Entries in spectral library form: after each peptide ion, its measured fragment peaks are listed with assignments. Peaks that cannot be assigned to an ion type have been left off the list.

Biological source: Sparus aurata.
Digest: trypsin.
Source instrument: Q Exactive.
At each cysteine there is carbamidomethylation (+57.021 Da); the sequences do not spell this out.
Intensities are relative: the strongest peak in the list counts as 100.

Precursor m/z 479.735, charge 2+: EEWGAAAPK
-----
70.065 -- 54.69 = imm. P
84.045 -- 38.96 = imm. E-H2O
84.081 -- 34.62 = imm. K-NH3
102.055 -- 42.09 = a1
129.102 -- 43.51 = y1-H2O
130.086 -- 15.14 = y1-NH3
147.112 -- 31.10 = y1
159.091 -- 100.00 = imm. W
226.154 -- 13.98 = y2-H2O
231.096 -- 32.28 = a2
241.080 -- 15.45 = b2-H2O
244.164 -- 81.20 = y2
259.091 -- 10.73 = b2
315.201 -- 16.00 = y3
342.177 -- 41.87 = y7-NH3 2+
386.237 -- 15.95 = y4
457.274 -- 11.33 = y5
484.179 -- 15.12 = b4-H2O
514.296 -- 45.41 = y6
700.373 -- 17.36 = y7
-----
Confidence: 99%

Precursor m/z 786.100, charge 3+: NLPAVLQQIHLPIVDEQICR
-----
169.097 -- 31.91 = PA internal
175.118 -- 8.61 = y1
183.149 -- 14.94 = LP-CO internal
200.139 -- 81.25 = a2
211.143 -- 11.67 = LP internal
228.134 -- 18.37 = b2
242.149 -- 5.89 = LQ internal
251.149 -- 7.78 = IH internal
268.165 -- 23.66 = PAV internal
325.186 -- 18.18 = b3
370.207 -- 7.99 = LQQ internal
381.249 -- 6.73 = LPAV internal
509.307 -- 5.75 = PAVLQ internal
565.286 -- 8.47 = y9 2+
576.291 -- 7.21 = y4
637.365 -- 12.34 = PAVLQQ internal
705.333 -- 19.70 = y5
710.388 -- 5.90 = y18 3+
710.722 -- 9.01 = y18 3+ isotope
820.359 -- 15.41 = y6
919.426 -- 16.42 = y7
931.498 -- 13.23 = y15 2+
981.033 -- 11.30 = y16 2+
1016.552 -- 8.87 = y17 2+
1032.518 -- 5.12 = y8
1065.078 -- 32.13 = y18 2+
1129.564 -- 100.00 = y9
1242.649 -- 18.42 = y10
1379.707 -- 24.80 = y11
1492.791 -- 8.06 = y12
-----
Confidence: 99%